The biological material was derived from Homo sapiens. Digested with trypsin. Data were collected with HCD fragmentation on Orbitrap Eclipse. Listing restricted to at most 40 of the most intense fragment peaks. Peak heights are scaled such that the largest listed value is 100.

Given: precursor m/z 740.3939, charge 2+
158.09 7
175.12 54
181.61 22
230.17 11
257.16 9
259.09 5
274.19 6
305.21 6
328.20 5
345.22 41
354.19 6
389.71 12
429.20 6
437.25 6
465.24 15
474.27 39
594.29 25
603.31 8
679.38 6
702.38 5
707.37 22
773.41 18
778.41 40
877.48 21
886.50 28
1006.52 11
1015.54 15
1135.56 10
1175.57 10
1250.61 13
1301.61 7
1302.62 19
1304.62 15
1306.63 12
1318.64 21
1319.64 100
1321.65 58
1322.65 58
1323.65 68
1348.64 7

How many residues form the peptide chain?
A total of 10 residues.

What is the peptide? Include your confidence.
[+304.2071]-C[+57.0215]EIAVEEAVR - 99%

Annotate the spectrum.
{"158.09": "y1-NH3", "175.12": "y1", "257.16": "y2-NH3", "259.09": "int(EE)", "274.19": "y2", "305.21": "intact tag", "328.20": "y3-NH3", "345.22": "y3", "429.20": "int(AVEE)", "437.25": "a1", "465.24": "b1", "474.27": "y4", "594.29": "b2", "603.31": "y5", "679.38": "a3", "702.38": "y6", "707.37": "b3", "773.41": "y7", "778.41": "b4", "877.48": "b5", "886.50": "y8", "1006.52": "b6", "1015.54": "y9", "1135.56": "b7"}